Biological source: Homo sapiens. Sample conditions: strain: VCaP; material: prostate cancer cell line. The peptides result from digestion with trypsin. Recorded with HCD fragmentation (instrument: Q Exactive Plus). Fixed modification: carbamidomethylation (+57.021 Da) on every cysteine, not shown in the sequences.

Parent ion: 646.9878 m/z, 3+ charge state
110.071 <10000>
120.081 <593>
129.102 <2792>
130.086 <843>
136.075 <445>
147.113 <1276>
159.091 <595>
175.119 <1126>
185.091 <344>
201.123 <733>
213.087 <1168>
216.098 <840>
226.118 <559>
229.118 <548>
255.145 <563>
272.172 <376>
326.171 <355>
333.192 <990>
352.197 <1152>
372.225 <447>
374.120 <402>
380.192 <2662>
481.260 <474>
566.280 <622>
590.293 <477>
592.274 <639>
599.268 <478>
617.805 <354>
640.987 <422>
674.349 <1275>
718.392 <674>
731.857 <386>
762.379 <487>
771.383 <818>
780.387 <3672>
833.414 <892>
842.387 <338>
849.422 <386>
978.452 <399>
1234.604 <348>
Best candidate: [Formyl]-TLHPDLGTDKDKEQWK (prob. 0.85)
Modifications: formylation on the N-terminus; Molecular formula: C85H131N23O29; Cleavages seen: 12 of 15; Species: Homo sapiens; Measured neutral mass: 1937.942 Da
Peak annotations: 110.071 (immonium H) | 129.102 (y1-H2O+) | 130.086 (y1-NH3+) | 147.113 (y1+) | 159.091 (immonium W) | 185.091 (internal-PD-CO) | 201.123 (internal-DL-CO) | 213.087 (internal-PD) | 229.118 (internal-DL) | 326.171 (internal-PDL) | 333.192 (y2+) | 352.197 (a3+) | 372.225 (internal-KDK) | 380.192 (b3+) | 481.260 (y7++) | 566.280 (y14+++) | 590.293 (y4+) | 592.274 (b5+) | 599.268 (internal-PDLGTD) | 617.805 (y10++) | 640.987 (p-H2O+++) | 674.349 (y11++) | 718.392 (y5+) | 731.857 (y12++) | 762.379 (b7+) | 771.383 (y13-H2O++) | 780.387 (y13++) | 833.414 (y6+) | 978.452 (b9+) | 1234.604 (y10+)